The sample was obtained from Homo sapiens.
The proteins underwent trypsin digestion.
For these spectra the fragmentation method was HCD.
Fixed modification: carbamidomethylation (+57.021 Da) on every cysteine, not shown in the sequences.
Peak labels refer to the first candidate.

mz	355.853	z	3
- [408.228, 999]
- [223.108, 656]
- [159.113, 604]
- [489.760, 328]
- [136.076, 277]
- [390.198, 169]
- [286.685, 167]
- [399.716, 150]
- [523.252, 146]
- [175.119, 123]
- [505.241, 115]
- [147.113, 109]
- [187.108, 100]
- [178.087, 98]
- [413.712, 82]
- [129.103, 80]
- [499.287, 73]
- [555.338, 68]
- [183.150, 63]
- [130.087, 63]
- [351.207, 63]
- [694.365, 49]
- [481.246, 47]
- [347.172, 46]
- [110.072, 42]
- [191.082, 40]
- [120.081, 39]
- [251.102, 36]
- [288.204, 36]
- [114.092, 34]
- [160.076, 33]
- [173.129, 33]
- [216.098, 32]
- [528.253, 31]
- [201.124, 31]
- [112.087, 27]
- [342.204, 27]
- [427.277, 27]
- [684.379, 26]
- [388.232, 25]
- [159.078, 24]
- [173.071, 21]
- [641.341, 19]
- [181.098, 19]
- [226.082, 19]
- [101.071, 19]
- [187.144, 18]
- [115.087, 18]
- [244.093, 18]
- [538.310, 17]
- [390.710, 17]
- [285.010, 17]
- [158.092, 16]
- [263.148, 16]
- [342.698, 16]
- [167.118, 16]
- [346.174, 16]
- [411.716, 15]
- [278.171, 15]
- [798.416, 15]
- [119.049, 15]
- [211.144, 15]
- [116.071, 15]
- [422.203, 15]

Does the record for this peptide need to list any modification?
No reportable modification.

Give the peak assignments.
{"y6(2+)": 408.23, "a2": 223.11, "y7(2+)": 489.76, "Imm-Y": 136.08, "y4(2+)": 286.69, "y6-NH3(2+)": 399.72, "y1": 175.12, "y4-NH3": 555.34, "y5(2+)": 351.21, "y7-NH3(2+)": 481.25, "b2": 251.10, "y2": 288.20, "internal-NE-CO": 216.10, "internal-NEQR": 528.25, "Imm-R-NH3": 112.09, "y5-H2O(2+)": 342.20, "y3-NH3": 427.28, "y5-NH3": 684.38, "internal-NE-H2O": 226.08, "Imm-Q": 101.07, "internal-NE": 244.09, "y1-NH3": 158.09, "y4-NH3(2+)": 278.17, "y6-NH3": 798.42}

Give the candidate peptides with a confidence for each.
1) SYNEQRIR, probability 0.99

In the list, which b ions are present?
b2.

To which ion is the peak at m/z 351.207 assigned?
For m/z 351.207, the assignment is y5(2+): the last 5 residues (EQRIR), charge 2+.